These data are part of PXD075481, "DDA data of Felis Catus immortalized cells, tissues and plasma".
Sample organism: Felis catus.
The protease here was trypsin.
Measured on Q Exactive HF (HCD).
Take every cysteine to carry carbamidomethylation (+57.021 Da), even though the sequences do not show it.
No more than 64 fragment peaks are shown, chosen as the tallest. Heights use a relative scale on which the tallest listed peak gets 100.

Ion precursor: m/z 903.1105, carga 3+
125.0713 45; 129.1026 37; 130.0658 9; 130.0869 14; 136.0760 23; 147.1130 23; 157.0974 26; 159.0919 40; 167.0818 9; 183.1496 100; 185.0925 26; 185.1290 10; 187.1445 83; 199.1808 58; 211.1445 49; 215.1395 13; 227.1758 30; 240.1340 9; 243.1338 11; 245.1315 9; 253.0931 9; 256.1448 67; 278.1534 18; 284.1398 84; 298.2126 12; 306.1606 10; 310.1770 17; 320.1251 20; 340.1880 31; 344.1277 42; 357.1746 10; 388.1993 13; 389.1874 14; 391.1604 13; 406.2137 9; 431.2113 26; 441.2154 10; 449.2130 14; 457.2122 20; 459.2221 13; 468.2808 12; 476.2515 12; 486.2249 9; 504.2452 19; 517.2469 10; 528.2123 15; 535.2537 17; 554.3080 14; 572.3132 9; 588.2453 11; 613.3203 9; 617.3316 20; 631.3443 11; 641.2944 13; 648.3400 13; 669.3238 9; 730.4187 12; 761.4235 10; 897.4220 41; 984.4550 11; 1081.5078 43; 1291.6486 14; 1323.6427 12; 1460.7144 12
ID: TIPWFVSDTTVHDFNWLIEQMK
Match probability: 0.90
Mods: none
Elemental formula: C127H183N29O35S
Precursor mass error: -2.0 ppm
Intensity explained: 25%
Bonds covered: 9 of 21
From protein: Sugar phosphate phosphatase (ARMT1, A0ABI7Y3S6)
Protein positions: 285-306
Species: Felis catus
Interpreted peaks:
| m/z | ion |
|---|---|
| 187.1445 | a2 |
| 159.0919 | imm W |
| 129.1026 | y1-H2O |
| 431.2113 | internal PWF |
| 147.1130 | y1 |
| 278.1534 | y2 |
| 535.2537 | y4 |
| 389.1874 | y3-NH3 |
| 130.0869 | y1-NH3 |
| 215.1395 | b2 |
| 388.1993 | y3-H2O |
| 648.3400 | y5 |
| 1460.7144 | y11 |
| 1323.6427 | y10 |
| 761.4235 | y6 |
| 517.2469 | y4-H2O |
| 406.2137 | y3 |